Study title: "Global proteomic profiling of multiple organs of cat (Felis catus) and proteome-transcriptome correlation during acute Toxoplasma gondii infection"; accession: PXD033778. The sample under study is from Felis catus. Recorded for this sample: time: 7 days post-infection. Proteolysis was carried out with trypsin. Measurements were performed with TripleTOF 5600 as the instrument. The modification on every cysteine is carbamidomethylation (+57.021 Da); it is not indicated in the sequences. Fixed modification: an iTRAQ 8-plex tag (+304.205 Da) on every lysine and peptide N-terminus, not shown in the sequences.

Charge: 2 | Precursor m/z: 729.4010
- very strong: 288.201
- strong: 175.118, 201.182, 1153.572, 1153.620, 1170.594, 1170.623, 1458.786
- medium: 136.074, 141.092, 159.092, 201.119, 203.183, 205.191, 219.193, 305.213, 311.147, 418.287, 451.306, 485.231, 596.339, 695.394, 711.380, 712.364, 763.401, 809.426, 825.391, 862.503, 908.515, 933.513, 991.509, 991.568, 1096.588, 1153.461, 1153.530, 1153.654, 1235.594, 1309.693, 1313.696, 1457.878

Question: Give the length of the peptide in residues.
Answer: 10 residues long.

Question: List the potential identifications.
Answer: {"GYAVNVFDIR": "99%"}

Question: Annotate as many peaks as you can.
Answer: {"imm Y": 136.07, "y1": 175.12, "y2": 288.20, "whole tag": 305.21, "b3": 596.34, "b4": 695.39, "y6": 763.40, "b6": 908.52, "y8": 933.51, "y9": 1096.59, "b8-NH3": 1153.57, "b8": 1170.62}

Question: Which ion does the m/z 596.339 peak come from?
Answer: The ion b3 gives the peak at m/z 596.339; it corresponds to the first 3 residues (GYA), charge 1+.

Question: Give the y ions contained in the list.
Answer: y1, y2, y6, y8 and y9.